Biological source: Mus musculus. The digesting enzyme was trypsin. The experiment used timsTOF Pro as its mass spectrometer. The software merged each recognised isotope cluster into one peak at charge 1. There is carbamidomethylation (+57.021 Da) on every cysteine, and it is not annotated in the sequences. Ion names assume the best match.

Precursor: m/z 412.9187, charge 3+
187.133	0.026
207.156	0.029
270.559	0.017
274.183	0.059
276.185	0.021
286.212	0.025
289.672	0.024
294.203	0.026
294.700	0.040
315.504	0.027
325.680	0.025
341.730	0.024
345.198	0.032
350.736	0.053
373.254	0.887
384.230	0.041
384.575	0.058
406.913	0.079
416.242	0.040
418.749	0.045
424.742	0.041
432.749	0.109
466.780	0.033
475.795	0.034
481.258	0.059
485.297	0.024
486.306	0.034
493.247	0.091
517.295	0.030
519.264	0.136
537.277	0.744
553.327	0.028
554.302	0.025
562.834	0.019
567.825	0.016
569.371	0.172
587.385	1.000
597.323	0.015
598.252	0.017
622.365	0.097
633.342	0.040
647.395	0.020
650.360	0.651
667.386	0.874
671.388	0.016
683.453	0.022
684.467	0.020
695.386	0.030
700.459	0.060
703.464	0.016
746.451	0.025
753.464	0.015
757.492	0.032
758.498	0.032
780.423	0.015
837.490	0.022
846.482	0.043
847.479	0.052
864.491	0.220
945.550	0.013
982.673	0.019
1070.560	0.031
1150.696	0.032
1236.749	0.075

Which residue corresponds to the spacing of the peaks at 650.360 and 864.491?
Observed 214.131, residue mass 214.132, matched to lysine (K) with hydroxyisobutyrylation.

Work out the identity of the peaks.
y3 2+ (187.133), y2 (274.183), b6 2+ (325.680), y5 2+ (350.736), y3 (373.254), prec-H2O 3+ (406.913), b7 2+ (432.749), b5-H2O (519.264), b5 (537.277), y9-H2O 2+ (553.327), y4-H2O (569.371), y4 (587.385), a6 (622.365), b6-NH3 (633.342), b6 (650.360), y5-NH3 (683.453), y5 (700.459), y6 (757.492), b7-H2O (846.482), b7 (864.491), b8-H2O (945.550)

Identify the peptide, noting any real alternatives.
{"IHQTGLK(hib)VVR": 0.90}

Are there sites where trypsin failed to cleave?
None present.

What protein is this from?
Regulator of nonsense transcripts 1 (Upf1, Q9EPU0), residues 540 to 549.

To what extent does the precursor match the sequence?
The calculated m/z comes out at 412.9189, for an error of -0.6 ppm.